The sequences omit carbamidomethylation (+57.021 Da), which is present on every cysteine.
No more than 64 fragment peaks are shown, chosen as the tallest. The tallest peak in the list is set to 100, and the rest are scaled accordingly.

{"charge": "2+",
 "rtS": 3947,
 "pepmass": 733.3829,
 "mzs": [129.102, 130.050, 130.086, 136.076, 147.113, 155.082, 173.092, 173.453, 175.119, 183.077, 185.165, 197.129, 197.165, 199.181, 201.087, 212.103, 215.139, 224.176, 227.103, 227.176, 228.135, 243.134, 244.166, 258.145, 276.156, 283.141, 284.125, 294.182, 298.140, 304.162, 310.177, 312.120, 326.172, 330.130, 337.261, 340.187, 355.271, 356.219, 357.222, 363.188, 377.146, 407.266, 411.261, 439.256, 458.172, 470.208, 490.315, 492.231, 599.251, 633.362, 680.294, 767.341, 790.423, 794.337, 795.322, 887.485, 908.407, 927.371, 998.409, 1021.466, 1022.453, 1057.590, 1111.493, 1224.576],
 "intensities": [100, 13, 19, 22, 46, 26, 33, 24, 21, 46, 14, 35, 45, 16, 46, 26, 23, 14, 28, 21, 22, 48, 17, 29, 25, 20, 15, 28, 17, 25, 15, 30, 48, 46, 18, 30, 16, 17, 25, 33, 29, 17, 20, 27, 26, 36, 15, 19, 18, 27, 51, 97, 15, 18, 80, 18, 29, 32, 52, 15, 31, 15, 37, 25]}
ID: KLLLACPAECYK
Estimated confidence: 99%
Chemical formula: C65H108N16O18S2; Error: +3.0 ppm; Share of listed intensity explained: 31%; Bond coverage: 9 of 11; Protein match: Ferredoxin family protein (HMPREF0397_1658, D5REM3); Residues: 38-49; Protein's organism: Fusobacterium nucleatum; Observed mass: 1464.751 Da; Order not fixed by the main ion series: K1-L2, P7-A8
Assignments: y1-H2O+ 129.102 | y6+ 767.341 | y8+ 998.409 | y1+ 147.113 | y9+ 1111.493 | y3+ 470.208 | y7+ 927.371 | internal CPAE 458.172 | y10+ 1224.576 | immonium Y 136.076 | y1-NH3+ 130.086 | b3-H2O+ 337.261 | y4+ 599.251 | internal PAE 298.140 | b3+ 355.271 | y2+ 310.177 | b2-H2O+ 224.176
Further peaks fit a co-eluting peptide: EAEININGMESEK, 2+, precursor 732.34. Ions: b2+ 201.087 | y2+ 276.156 | b3+ 330.130 | y3+ 363.188 | y4+ 492.231 | y6+ 680.294 | y7+ 794.337 | y9+ 1021.466

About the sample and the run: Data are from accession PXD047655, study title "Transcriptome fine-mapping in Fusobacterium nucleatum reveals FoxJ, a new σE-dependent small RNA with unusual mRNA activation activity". The biological material was derived from Fusobacterium nucleatum subsp. nucleatum ATCC 23726. Sample details: strain: ATCC 23726; material: cells; genome: NZ_CP028109.1. Protease for the digest: trypsin. Spectra were acquired by HCD fragmentation; the instrument was Orbitrap Fusion.